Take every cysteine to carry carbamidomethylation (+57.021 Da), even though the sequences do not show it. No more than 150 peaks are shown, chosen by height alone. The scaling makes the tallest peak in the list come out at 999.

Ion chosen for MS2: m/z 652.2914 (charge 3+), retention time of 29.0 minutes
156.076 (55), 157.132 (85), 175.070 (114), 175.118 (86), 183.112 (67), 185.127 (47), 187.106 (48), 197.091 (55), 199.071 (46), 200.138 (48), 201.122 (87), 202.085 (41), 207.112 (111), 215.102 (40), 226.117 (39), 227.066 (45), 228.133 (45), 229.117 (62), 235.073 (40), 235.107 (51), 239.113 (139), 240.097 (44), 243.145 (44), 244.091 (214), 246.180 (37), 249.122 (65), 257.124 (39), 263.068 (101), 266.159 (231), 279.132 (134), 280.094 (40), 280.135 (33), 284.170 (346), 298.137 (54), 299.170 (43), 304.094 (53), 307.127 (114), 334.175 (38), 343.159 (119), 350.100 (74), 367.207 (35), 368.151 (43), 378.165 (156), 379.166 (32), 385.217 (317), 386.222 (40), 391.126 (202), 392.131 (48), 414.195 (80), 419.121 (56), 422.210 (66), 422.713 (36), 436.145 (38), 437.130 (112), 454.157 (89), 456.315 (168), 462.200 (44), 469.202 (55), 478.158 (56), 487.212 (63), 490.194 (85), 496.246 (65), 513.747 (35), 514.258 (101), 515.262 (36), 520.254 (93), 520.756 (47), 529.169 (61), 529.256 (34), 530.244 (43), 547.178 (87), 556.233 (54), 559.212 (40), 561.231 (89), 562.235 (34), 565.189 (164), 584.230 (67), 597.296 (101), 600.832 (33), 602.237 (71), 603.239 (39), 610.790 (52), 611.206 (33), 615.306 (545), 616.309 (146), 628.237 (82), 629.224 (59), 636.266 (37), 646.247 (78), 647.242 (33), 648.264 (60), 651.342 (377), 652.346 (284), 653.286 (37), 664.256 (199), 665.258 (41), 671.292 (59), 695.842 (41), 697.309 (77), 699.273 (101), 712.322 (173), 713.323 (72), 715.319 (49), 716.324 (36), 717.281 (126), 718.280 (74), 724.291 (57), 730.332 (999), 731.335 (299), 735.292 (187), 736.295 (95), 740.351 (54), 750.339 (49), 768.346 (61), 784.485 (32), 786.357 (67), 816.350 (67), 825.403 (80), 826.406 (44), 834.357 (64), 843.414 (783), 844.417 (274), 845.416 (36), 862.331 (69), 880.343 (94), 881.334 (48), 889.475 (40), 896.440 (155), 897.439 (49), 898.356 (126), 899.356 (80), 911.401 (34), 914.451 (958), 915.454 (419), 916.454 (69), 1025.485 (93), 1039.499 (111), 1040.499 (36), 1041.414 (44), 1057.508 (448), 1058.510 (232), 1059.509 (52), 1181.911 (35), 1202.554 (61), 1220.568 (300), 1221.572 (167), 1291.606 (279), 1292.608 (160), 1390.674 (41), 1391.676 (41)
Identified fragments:
284.170	y_2 +HK
385.217	y_3 +T
514.258	y_4 +E
615.306	y_5 +T
730.332	y_6 +D
843.414	y_7 +L
422.210	y_7²⁺
914.451	y_8 +A
1057.508	y_9 +E[Methyl]
529.256	y_9²⁺
1220.568	y_10 +Y
610.790	y_10²⁺
1291.606	y_11 +A
1390.674	y_12 +V
695.842	y_12²⁺
175.070	b_2 +SS
437.130	b_4 +M[Oxidation]D
565.189	b_5 +Q
664.256	b_6 +V
735.292	b_7 +A
898.356	b_8 +Y
1041.414	b_9 +E[Methyl]
266.159	y_2-H2O
367.207	y_3-H2O
496.246	y_4-H2O
249.122	y_4-NH3²⁺
597.296	y_5-H2O
712.322	y_6-H2O
825.403	y_7-H2O
896.440	y_8-H2O
1039.499	y_9-H2O
520.254	y_9-H2O²⁺
1202.554	y_10-H2O
304.094	b_3-H2O
419.121	b_4-H2O
547.178	b_5-H2O
646.247	b_6-H2O
671.292	b_7-CH4SO
717.281	b_7-H2O
834.357	b_8-CH4SO
880.343	b_8-H2O
881.334	b_8-NH3
636.266	a_6
157.132	int(AL-CO)
185.127	int(AL)
187.106	int(E[Methyl]A-CO)
197.091	int(E[Methyl]A-H2O)
200.138	int(QV-CO)
201.122	int(LD-CO)
207.112	int(AY-CO)
215.102	int(E[Methyl]A)
228.133	int(QV)
229.117	int(LD)
235.073	int(SM[Oxidation])
235.107	int(AY)
239.113	int(TH)
244.091	int(DQ)
263.068	int(M[Oxidation]D)
279.132	int(YE[Methyl]-CO)
299.170	int(QVA)
307.127	int(YE[Methyl])
334.175	int(VAY)
343.159	int(DQV)
350.100	int(SM[Oxidation]D)
368.151	int(ETH)
378.165	int(AYE[Methyl])
391.126	int(M[Oxidation]DQ)
414.195	int(DQVA)
469.202	int(TETH)
478.158	int(SM[Oxidation]DQ)
490.194	int(M[Oxidation]DQV)
280.135	int(YE[Methyl]-CO) M+1
379.166	int(AYE[Methyl]) M+1
386.222	y_3 M+1
392.131	int(M[Oxidation]DQ) M+1
422.713	y_7²⁺ M+1
515.262	y_4 M+1
520.756	y_9-H2O²⁺ M+1
616.309	y_5 M+1
665.258	b_6 M+1
713.323	y_6-H2O M+1
718.280	b_7-H2O M+1
731.335	y_6 M+1
736.295	b_7 M+1
826.406	y_7-H2O M+1
844.417	y_7 M+1
845.416	y_7 M+2
897.439	y_8-H2O M+1
899.356	b_8 M+1
915.454	y_8 M+1
916.454	y_8 M+2
1040.499	y_9-H2O M+1
1058.510	y_9 M+1
1059.509	y_9 M+2
1221.572	y_10 M+1
1292.608	y_11 M+1
1391.676	y_12 M+1
Peptide call: SSM[Oxidation]DQVAYE[Methyl]ALDTETHK
How sure: fairly high, 90%
Molecular formula: C81H127N21O33S | Error: -5.2 ppm | Intensity explained: 79% | Cleavages seen: 13 of 16 | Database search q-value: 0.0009 | Species: Flavobacterium johnsoniae

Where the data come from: This one is from Flavobacterium johnsoniae UW101. Conditions of this sample: strain: UW101; material: soluble fraction; extract: SDS-PAGE gel bands, trypsin digest. Peptides were produced with trypsin as the protease. The mass spectrometer used for acquisition was Orbitrap Fusion Lumos.